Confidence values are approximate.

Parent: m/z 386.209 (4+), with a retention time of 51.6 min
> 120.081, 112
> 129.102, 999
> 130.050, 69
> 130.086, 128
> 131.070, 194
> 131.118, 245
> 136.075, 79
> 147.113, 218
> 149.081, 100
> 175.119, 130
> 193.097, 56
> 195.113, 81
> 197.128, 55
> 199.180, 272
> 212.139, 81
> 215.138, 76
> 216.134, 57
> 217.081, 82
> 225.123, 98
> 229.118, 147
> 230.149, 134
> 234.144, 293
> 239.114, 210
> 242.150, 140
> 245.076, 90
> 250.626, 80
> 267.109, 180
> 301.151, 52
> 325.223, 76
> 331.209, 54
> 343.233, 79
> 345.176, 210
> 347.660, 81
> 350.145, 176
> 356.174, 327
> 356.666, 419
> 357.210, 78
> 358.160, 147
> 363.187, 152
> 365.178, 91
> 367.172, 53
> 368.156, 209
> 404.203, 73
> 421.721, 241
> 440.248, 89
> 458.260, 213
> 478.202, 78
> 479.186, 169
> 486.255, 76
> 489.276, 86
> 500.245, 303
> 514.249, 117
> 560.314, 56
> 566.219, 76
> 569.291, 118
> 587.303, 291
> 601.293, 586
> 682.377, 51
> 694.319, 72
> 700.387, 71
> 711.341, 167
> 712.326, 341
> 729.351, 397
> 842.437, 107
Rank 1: TKLDELIQTHESK
Confidence: high, 99%
Modifications: none
Molecular formula: C66H112N18O24
Calculated monoisotopic mass: 1540.8097 Da
Explained intensity: 77%
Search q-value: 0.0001
Source protein: Uncharacterized protein (AXG93_163s1270, A0A176VCA7)
Protein positions: 306-318
Organism: Marchantia polymorpha
Observed mass: 1540.807 Da
Order not shown by the fragments: T1-K2
Peak identities: 147.113 y1; 234.144 y2; 363.187 y3; 500.245 y4; 250.626 y4^2; 601.293 y5; 301.151 y5^2; 729.351 y6; 365.178 y6^2; 842.437 y7; 421.721 y7^2; 230.149 b2; 343.233 b3; 458.260 b4; 587.303 b5; 700.387 b6; 129.102 y1-H2O; 130.086 y1-NH3; 216.134 y2-H2O; 345.176 y3-H2O; 711.341 y6-H2O; 712.326 y6-NH3; 356.174 y6-H2O^2; 356.666 y6-NH3^2; 212.139 b2-H2O; 325.223 b3-H2O; 440.248 b4-H2O; 569.291 b5-H2O; 682.377 b6-H2O; 217.081 int. ES; 229.118 int. LD; 239.114 int. TH; 242.150 int. IQ; 245.076 int. DE; 267.109 int. HE; 350.145 int. THE-H2O; 357.210 int. KLD; 358.160 int. LDE; 367.172 int. QTH; 368.156 int. THE; 486.255 int. KLDE

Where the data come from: The sample under study is from Marchantia polymorpha. Enzyme used for proteolysis: trypsin. The fragmentation method was HCD, and the measurements were made on Orbitrap Exploris 480.